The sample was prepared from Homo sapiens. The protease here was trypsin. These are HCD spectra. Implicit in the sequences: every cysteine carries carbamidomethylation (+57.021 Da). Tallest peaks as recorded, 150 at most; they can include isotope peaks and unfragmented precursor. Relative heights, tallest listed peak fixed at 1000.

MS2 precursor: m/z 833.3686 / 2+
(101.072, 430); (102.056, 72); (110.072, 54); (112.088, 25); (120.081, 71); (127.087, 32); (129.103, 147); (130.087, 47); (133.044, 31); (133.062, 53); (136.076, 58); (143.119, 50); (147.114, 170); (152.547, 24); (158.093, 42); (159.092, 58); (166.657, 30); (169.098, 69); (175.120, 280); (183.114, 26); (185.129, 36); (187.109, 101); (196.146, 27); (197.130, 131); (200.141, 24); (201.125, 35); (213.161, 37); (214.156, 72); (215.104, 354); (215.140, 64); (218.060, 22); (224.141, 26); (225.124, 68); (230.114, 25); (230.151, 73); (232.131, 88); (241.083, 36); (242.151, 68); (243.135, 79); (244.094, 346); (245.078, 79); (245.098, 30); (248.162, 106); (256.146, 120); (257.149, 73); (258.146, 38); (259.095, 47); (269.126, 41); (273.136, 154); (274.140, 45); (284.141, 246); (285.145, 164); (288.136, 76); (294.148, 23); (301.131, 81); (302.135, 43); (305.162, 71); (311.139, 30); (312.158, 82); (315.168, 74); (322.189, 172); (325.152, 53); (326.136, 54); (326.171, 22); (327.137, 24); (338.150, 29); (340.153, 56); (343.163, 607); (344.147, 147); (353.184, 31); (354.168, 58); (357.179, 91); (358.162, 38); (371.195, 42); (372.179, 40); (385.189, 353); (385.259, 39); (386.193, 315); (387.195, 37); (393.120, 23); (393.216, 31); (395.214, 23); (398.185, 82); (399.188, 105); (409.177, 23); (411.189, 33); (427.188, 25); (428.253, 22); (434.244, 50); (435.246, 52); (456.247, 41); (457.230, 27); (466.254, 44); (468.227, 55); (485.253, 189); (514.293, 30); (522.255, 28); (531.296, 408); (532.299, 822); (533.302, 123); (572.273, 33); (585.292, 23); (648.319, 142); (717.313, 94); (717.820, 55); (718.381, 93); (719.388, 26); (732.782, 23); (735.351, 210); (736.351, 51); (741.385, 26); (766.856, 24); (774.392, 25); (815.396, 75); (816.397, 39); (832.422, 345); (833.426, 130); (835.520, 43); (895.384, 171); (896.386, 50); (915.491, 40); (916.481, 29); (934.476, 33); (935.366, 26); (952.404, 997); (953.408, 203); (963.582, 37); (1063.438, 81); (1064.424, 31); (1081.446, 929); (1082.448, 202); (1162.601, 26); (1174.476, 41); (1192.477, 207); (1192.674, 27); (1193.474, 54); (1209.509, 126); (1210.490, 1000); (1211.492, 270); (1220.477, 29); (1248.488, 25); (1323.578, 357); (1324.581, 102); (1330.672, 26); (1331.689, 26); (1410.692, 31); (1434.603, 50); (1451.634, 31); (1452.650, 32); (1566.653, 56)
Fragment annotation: 1210.490 = y9+, 952.404 = y7+, 1081.446 = y8+, 343.163 = b3+, 101.072 = imm Q, 1323.578 = y10+, 215.104 = b2+, 244.094 = DQ internal, 175.120 = y1+, 1211.492 = y9+ 13C, 735.351 = y5+, 1192.477 = y9-H2O+, 953.408 = y7+ 13C, 1082.448 = y8+ 13C, 485.253 = y3+, 322.189 = y2+, 895.384 = y6+, 648.319 = y4+, 1324.581 = y10+ 13C, 187.109 = a2+, 717.313 = y11-H2O++, 357.179 = DQL internal, 1063.438 = y8-H2O+, 243.135 = LQ(deam) internal, 315.168 = a3+, 102.056 = imm E, 214.156 = QL-CO internal, 305.162 = y2-NH3+, 120.081 = imm F, 242.151 = QL internal, 215.140 = LQ(deam)-CO internal, 354.168 = LQ(deam)E-H2O internal, 136.076 = imm Y, 1566.653 = y12+, 468.227 = y3-NH3+, 717.820 = y11-H2O++ 13C, 326.136 = b3-NH3+, 1193.474 = y9-H2O+ 13C, 325.152 = b3-H2O+, 736.351 = y5+ 13C, 1434.603 = y11-NH3+, 896.386 = y6+ 13C, 259.095 = Q(deam)E internal, 371.195 = QLQ(deam) internal, 158.093 = y1-NH3+, 456.247 = b4+, 372.179 = LQ(deam)E internal, 241.083 = Q(deam)E-H2O internal, 133.044 = imm C(cam), 1064.424 = y8-NH3+, 1451.634 = y11+, 311.139 = YF internal, 245.098 = DQ internal 13C, 112.088 = imm R-NH3, 327.137 = YY internal, 585.292 = b5+, 428.253 = a4+, 218.060 = GC internal
Proposed sequence: VDQLQ(deam)EGCSYYFR
Assignment confidence: 0.99
PTMs: deamidation on Q5
Chemical formula: C73H104N18O25S
Theoretical neutral mass: 1664.7141 Da
Measured neutral mass: 1664.723 Da